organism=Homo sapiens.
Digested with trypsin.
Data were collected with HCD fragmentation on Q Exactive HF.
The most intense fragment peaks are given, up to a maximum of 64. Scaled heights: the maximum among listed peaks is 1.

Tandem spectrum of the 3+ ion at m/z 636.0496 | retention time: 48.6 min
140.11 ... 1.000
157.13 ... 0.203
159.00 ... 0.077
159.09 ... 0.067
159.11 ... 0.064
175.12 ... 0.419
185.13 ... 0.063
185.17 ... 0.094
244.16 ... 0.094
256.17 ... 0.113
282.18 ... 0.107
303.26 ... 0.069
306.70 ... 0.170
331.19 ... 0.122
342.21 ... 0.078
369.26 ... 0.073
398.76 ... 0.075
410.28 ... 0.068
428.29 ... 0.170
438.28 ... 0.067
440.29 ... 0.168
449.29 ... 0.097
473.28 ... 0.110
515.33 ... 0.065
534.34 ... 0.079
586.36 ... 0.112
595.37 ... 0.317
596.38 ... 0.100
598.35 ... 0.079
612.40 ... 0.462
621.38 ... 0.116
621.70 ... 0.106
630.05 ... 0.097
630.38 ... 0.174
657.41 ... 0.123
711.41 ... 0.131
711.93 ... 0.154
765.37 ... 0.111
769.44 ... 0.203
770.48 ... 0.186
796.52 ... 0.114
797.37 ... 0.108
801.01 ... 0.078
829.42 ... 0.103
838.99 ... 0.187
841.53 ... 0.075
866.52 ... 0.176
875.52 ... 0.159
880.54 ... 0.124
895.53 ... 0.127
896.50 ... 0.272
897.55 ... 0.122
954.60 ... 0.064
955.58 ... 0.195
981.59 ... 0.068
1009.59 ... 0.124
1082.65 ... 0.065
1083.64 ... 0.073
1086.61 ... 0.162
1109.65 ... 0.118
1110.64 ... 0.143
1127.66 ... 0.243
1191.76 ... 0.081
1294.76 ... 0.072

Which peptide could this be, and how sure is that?
VLRDNIQGITK(+56.03)PAIRR, fairly confident, 90%

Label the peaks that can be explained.
612.40 -> y5, 175.12 -> y1, 595.37 -> y5-NH3, 896.50 -> b8, 157.13 -> AI-CO internal, 769.44 -> y13^2, 838.99 -> y14-NH3^2, 866.52 -> b15^2, 630.38 -> parent-NH3^3, 306.70 -> y5^2, 711.93 -> y12^2, 1110.64 -> b10, 711.41 -> b6, 895.53 -> y15-NH3^2, 880.54 -> y7-NH3, 1009.59 -> b9, 897.55 -> y7, 796.52 -> y6, 282.18 -> K(+56.03)P internal, 630.05 -> parent-H2O^3, 449.29 -> y7^2, 185.17 -> a2, 534.34 -> y9^2, 398.76 -> y6^2, 369.26 -> b3, 1294.76 -> b11, 981.59 -> a9, 438.28 -> PAIR internal, 185.13 -> AI internal

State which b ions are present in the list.
b3, b6, b8, b9, b10, b11 and b15.